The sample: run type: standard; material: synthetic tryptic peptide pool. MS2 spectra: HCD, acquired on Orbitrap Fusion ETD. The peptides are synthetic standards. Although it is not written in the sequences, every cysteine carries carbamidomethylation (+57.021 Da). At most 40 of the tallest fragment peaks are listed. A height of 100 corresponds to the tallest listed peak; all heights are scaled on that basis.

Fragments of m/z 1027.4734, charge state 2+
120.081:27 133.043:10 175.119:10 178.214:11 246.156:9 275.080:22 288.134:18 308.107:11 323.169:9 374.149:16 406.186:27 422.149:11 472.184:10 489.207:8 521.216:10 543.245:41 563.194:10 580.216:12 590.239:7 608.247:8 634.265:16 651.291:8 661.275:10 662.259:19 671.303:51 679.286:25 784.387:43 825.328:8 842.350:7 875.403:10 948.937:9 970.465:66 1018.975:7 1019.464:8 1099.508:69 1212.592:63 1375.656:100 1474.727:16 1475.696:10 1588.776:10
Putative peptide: ASFCNVYLEWIQHCAR
Posterior probability: 0.99
PTMs: only the fixed ones | Elemental formula: C91H132N26O25S2 | Theoretical neutral mass: 2052.9298 Da | Precursor mass error: +1.2 ppm | Intensity explained: 87% | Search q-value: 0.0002
What each peak is: {"y10": 1375.656, "y8": 1099.508, "y7": 970.465, "y9": 1212.592, "y5": 671.303, "y6": 784.387, "y4": 543.245, "F immonium": 120.081, "y3": 406.186, "b6": 679.286, "internal-CN": 275.080, "b6-NH3": 662.259, "b3-H2O": 288.134, "internal-CNV": 374.149, "y11": 1474.727, "b5": 580.216, "internal-FC": 308.107, "internal-FCN": 422.149, "y12": 1588.776, "b5-NH3": 563.194, "C(cam) immonium": 133.043, "internal-FCNV": 521.216, "b6-H2O": 661.275, "y1": 175.119, "y2": 246.156, "a6": 651.291, "b7-NH3": 825.328, "b7": 842.350}